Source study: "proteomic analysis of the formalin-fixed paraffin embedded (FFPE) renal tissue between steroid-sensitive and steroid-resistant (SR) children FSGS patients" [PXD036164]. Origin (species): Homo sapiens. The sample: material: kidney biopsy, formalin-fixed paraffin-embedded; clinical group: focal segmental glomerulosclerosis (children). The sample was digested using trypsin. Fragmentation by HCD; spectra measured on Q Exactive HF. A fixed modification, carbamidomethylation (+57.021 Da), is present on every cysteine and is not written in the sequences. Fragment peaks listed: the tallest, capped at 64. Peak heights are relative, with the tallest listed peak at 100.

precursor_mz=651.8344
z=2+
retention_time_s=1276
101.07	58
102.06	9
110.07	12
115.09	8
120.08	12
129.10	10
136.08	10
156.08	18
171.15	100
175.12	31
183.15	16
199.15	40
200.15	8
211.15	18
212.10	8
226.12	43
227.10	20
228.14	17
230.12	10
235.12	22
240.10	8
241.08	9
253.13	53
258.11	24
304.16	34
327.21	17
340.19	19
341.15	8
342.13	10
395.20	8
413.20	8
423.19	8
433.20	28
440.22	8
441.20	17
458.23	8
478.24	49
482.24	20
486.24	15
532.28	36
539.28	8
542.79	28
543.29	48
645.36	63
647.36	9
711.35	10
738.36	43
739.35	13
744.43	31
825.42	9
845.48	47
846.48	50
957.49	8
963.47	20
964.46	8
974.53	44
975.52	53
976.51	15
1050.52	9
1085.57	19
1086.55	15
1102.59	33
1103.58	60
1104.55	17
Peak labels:
y1 +H	156.08
y2 +P	253.13
y5 +PGA	478.24
y7 +PY	738.36
y9 +PQ	963.47
y9^2+	482.24
b2 +LP	211.15
b3 +E	340.19
b7	825.42
b10 +PGA	1050.52
y2-H2O	235.12
a2	183.15
imm Q	101.07
imm E	102.06
imm H	110.07
imm Y	136.08
Top candidate: LPEPQPYPGAPH
Confidence: 0.99
Calculated mass: 1301.6404 Da | Mass error: +10.6 ppm | Intensity explained: 25% | Backbone bonds with an ion: 6 of 11 | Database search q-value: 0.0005 | Taxon: Homo sapiens | Order taken from the database: L1-P2, P4-Q5, P6-Y7, P8-A10